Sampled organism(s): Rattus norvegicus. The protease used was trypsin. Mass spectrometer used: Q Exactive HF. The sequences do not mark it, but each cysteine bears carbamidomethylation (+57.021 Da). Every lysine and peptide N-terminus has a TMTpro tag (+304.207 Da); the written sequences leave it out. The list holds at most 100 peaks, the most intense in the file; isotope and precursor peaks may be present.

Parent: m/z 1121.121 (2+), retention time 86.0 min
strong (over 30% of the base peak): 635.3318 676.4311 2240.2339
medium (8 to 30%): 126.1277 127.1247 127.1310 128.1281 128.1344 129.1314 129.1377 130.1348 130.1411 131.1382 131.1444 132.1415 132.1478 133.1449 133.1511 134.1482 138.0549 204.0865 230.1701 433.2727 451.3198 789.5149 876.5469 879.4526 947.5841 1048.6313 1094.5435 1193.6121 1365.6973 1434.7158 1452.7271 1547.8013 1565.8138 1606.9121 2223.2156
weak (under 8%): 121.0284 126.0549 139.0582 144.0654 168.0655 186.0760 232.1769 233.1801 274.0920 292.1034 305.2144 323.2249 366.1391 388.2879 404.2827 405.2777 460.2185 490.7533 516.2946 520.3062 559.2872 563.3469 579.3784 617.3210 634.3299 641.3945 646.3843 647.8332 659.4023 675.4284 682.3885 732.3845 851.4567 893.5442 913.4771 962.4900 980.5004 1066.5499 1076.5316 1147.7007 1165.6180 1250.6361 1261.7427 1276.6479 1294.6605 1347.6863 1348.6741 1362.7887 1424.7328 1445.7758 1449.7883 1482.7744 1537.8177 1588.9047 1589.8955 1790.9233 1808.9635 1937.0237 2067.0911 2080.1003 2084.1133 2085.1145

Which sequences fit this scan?
QSDPFTNVTASLPQK
How sure: high, 99%

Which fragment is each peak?
126.1277,reporter ion
127.1247,reporter ion
127.1310,reporter ion
128.1281,reporter ion
128.1344,reporter ion
129.1314,reporter ion
129.1377,reporter ion
130.1348,reporter ion
130.1411,reporter ion
131.1382,reporter ion
131.1444,reporter ion
132.1415,reporter ion
132.1478,reporter ion
133.1449,reporter ion
133.1511,reporter ion
134.1482,reporter ion
305.2144,whole tag
405.2777,a1
433.2727,b1
451.3198,y1
460.2185,internal PFTN
520.3062,b2
559.2872,internal PFTNV
579.3784,y2
617.3210,b3-H2O
635.3318,b3
659.4023,y3-NH3
676.4311,y3
732.3845,b4
789.5149,y4
851.4567,a5
876.5469,y5
879.4526,b5
947.5841,y6
962.4900,b6-H2O
980.5004,b6
1048.6313,y7
1066.5499,a7
1076.5316,b7-H2O
1094.5435,b7
1147.7007,y8
1165.6180,a8
1193.6121,b8
1261.7427,y9
1276.6479,b9-H2O
1294.6605,b9
1347.6863,b10-H2O
1362.7887,y10
1365.6973,b10
1424.7328,a11
1434.7158,b11-H2O
1452.7271,b11
1537.8177,a12
1547.8013,b12-H2O
1565.8138,b12
1588.9047,y12-H2O
1589.8955,y12-H2O isotope
1606.9121,y12
1790.9233,b14
1808.9635,y14

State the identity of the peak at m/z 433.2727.
Identity of m/z 433.2727: b1 - the first residue (Q), charge 1+.

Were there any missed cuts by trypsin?
No, none.

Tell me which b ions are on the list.
b1, b2, b3, b4, b5, b6, b7, b8, b9, b10, b11, b12 and b14.